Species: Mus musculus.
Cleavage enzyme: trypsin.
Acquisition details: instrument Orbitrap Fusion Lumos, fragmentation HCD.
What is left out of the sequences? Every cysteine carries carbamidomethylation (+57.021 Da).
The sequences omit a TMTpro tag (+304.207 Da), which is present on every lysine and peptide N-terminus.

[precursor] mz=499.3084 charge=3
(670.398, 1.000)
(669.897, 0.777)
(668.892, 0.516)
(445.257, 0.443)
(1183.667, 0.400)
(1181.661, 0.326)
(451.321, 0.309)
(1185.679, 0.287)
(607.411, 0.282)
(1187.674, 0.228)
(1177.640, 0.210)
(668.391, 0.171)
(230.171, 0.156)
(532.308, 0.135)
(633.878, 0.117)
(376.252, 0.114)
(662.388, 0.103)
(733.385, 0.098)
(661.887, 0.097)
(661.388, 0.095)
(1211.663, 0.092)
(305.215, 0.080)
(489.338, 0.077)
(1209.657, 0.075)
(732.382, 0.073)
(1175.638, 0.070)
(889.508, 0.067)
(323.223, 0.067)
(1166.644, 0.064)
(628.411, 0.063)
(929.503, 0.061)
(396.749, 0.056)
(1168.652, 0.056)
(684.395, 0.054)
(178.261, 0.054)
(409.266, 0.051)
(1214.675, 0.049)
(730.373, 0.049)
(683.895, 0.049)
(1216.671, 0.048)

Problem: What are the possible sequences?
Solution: ALREDGVK - near certain

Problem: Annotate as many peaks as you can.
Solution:
451.321  y1
607.411  y3
376.252  b1
489.338  b2
323.223  b3^2+
889.508  b5
445.257  b5^2+
628.411  b3-NH3
929.503  b6-NH3
305.215  cleaved tag

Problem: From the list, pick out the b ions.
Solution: b1, b2, b3 and b5.